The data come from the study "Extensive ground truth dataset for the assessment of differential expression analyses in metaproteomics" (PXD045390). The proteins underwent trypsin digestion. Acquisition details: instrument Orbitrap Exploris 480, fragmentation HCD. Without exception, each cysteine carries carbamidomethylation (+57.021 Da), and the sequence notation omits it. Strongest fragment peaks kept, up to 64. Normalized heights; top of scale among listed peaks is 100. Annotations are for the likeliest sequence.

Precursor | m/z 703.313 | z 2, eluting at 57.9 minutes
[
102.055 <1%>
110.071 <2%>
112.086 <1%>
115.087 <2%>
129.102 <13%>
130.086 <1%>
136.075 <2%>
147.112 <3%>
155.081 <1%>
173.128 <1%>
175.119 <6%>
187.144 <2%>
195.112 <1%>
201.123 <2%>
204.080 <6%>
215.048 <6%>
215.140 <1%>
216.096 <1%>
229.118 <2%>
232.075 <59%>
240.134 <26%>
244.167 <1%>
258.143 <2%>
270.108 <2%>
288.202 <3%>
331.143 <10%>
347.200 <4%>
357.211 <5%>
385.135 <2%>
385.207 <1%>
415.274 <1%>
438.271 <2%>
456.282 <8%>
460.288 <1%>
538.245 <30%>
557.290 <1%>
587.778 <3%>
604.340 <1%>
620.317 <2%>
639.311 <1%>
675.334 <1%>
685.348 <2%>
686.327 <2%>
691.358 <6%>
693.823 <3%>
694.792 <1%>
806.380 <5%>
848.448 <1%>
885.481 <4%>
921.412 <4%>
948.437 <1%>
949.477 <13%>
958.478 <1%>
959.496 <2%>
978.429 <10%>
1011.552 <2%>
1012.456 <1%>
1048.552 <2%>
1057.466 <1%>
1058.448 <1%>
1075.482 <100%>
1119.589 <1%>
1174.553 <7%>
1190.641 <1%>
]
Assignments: y1 +R (175.12); y3 +TA (347.20); y4 +L (460.29); y5 +C (620.32); y6 +A (691.36); y7 +D (806.38); y8 +D (921.41); y9 +G (978.43); y10 +P (1075.48); y10++ (538.25); y11 +V (1174.55); y11++ (587.78); b2 +AC (232.08); b3 +V (331.14); y10-H2O (1057.47); y10-NH3 (1058.45); a2 (204.08); parent-NH3++ (694.79); PG internal (155.08); LT-CO internal (187.14); LT internal (215.14); PGD internal (270.11); PGDD internal (385.14); imm R-NH3 (112.09)
Proposed sequence: ACVPGDDACLTAR
Match probability: 0.99
Modified residues: only the fixed ones; Elemental formula: C55H92N18O21S2; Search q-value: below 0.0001; Order not shown by the fragments: A1-C2, T11-A12